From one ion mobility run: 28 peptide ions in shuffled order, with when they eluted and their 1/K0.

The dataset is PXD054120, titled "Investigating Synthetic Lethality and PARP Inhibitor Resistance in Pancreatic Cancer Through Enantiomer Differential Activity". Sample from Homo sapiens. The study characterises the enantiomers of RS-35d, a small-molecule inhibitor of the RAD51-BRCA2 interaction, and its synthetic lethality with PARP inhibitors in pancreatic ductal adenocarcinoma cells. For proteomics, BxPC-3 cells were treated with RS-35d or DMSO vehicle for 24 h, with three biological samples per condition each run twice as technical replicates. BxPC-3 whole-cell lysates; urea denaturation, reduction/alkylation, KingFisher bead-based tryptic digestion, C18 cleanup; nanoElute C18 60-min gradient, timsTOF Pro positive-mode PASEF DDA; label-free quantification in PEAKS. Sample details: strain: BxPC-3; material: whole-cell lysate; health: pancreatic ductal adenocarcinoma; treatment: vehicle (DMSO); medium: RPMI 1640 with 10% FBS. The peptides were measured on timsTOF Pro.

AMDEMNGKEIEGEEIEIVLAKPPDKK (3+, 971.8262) RT 35.3 min; 1/K0 = 1.129
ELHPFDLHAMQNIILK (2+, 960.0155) RT 44.1 min; 1/K0 = 1.142
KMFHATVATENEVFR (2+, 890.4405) RT 24.5 min; 1/K0 = 1.079
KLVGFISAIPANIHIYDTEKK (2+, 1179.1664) RT 38.0 min; 1/K0 = 1.249
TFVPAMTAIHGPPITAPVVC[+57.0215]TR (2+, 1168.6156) RT 41.8 min; 1/K0 = 1.331
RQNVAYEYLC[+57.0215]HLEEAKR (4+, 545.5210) RT 28.9 min; 1/K0 = 0.771
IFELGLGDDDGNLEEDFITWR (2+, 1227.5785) RT 57.6 min; 1/K0 = 1.228
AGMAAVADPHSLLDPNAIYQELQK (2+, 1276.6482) RT 48.0 min; 1/K0 = 1.292
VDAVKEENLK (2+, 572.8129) RT 14.5 min; 1/K0 = 0.889
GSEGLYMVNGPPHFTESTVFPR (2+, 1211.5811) RT 40.3 min; 1/K0 = 1.282
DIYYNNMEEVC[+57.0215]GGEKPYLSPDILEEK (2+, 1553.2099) RT 42.9 min; 1/K0 = 1.334
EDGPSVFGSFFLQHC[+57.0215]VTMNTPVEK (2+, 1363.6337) RT 47.4 min; 1/K0 = 1.311
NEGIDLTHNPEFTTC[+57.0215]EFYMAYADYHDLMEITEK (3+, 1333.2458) RT 54.5 min; 1/K0 = 1.154
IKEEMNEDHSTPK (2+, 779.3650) RT 11.7 min; 1/K0 = 1.022
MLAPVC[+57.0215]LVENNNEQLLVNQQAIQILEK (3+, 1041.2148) RT 54.1 min; 1/K0 = 1.173
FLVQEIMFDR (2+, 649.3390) RT 45.7 min; 1/K0 = 0.915
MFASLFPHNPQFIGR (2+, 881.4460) RT 40.7 min; 1/K0 = 1.120
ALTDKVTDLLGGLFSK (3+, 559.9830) RT 52.9 min; 1/K0 = 0.789
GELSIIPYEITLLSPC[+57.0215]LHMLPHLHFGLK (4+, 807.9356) RT 58.0 min; 1/K0 = 0.993
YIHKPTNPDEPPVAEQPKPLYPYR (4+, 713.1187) RT 24.6 min; 1/K0 = 0.940
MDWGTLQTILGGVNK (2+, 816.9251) RT 52.3 min; 1/K0 = 1.025
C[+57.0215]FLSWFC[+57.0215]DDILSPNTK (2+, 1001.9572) RT 55.0 min; 1/K0 = 1.147
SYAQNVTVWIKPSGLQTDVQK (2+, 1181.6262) RT 36.7 min; 1/K0 = 1.236
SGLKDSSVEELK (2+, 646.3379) RT 18.8 min; 1/K0 = 0.926
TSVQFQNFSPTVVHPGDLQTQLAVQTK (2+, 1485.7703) RT 40.5 min; 1/K0 = 1.333
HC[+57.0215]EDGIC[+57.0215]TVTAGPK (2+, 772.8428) RT 18.0 min; 1/K0 = 0.985
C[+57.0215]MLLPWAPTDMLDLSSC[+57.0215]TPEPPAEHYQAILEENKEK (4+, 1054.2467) RT 51.8 min; 1/K0 = 0.993
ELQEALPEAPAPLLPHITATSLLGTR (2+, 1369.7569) RT 49.7 min; 1/K0 = 1.362